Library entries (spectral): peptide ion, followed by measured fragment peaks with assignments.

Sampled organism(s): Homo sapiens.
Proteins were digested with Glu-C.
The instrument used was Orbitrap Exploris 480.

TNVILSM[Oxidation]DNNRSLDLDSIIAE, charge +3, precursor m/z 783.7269
mz 110.071 abund 26
mz 115.087 abund 5
mz 120.081 abund 25
mz 129.066 abund 6
mz 129.102 abund 25
mz 130.050 abund 15 = y(1)-H2O
mz 130.065 abund 7
mz 136.076 abund 31
mz 141.102 abund 5
mz 147.113 abund 4
mz 148.061 abund 92 = y(1)
mz 157.133 abund 9 = internal IA-CO
mz 159.092 abund 5
mz 169.134 abund 6
mz 171.113 abund 5
mz 173.092 abund 5
mz 173.128 abund 12 = internal LS-CO
mz 183.149 abund 4
mz 185.128 abund 18 = internal IA
mz 185.165 abund 11 = internal VI-CO
mz 197.129 abund 4
mz 198.088 abund 5 = b(2)-H2O
mz 199.180 abund 8 = internal IL-CO
mz 201.087 abund 9 = y(2)-H2O
mz 201.124 abund 13 = internal LS
mz 203.066 abund 4 = internal DS
mz 212.103 abund 5
mz 213.160 abund 10 = internal VI
mz 214.119 abund 4 = internal NV
mz 216.098 abund 95 = b(2)
mz 219.098 abund 95 = y(2)
mz 227.175 abund 7 = internal IL
mz 228.135 abund 5
mz 229.118 abund 8 = internal LD
mz 240.134 abund 4
mz 270.145 abund 5
mz 287.172 abund 6 = a(3)
mz 298.139 abund 8 = b(3)-NH3
mz 315.166 abund 100 = b(3)
mz 316.151 abund 5 = internal SLD
mz 327.203 abund 4 = internal NVI
mz 332.182 abund 7 = y(3)
mz 383.229 abund 10
mz 400.256 abund 9 = a(4)
mz 411.224 abund 5 = b(4)-NH3
mz 413.168 abund 5
mz 428.250 abund 41 = b(4)
mz 496.314 abund 4
mz 524.308 abund 4 = b(5)-NH3
mz 541.335 abund 17 = b(5)
mz 580.709 abund 6
mz 581.760 abund 5
mz 586.174 abund 7
mz 626.805 abund 11
mz 638.302 abund 6
mz 639.275 abund 7
mz 646.291 abund 5
mz 669.041 abund 4
mz 671.765 abund 12
mz 682.794 abund 4
mz 684.326 abund 4
mz 692.508 abund 8
mz 695.819 abund 5
mz 704.755 abund 4
mz 725.235 abund 4
mz 730.326 abund 10
mz 739.342 abund 6
mz 752.360 abund 5
mz 786.872 abund 13 = b(14)-NH3(2+)
mz 790.700 abund 4
mz 795.384 abund 22 = b(14)(2+)
mz 799.943 abund 5
mz 836.410 abund 4
mz 894.932 abund 4
mz 909.439 abund 7 = b(16)(2+)
mz 934.406 abund 6
mz 935.440 abund 7
mz 943.949 abund 7 = b(17)-H2O(2+)
mz 952.960 abund 4 = b(17)(2+)
mz 1049.427 abund 10
mz 1162.513 abund 13
mz 1190.516 abund 5
mz 1259.529 abund 8
mz 1274.621 abund 5 = b(11)
mz 1275.603 abund 8
mz 1277.548 abund 16
mz 1282.576 abund 5
mz 1346.562 abund 20
mz 1364.570 abund 11
mz 1388.684 abund 4
mz 1390.634 abund 12
mz 1395.656 abund 4
mz 1413.658 abund 5
mz 1459.651 abund 16
mz 1474.743 abund 6 = b(13)
mz 1477.662 abund 16
mz 1503.723 abund 5
mz 1572.730 abund 9 = b(14)-NH3
mz 1589.765 abund 5 = b(14)
mz 1590.739 abund 12
Chance of being right: 0.95
Not ruled out: TNVILSM[Oxidation]DNSRNLDLDSIIAE (0.05)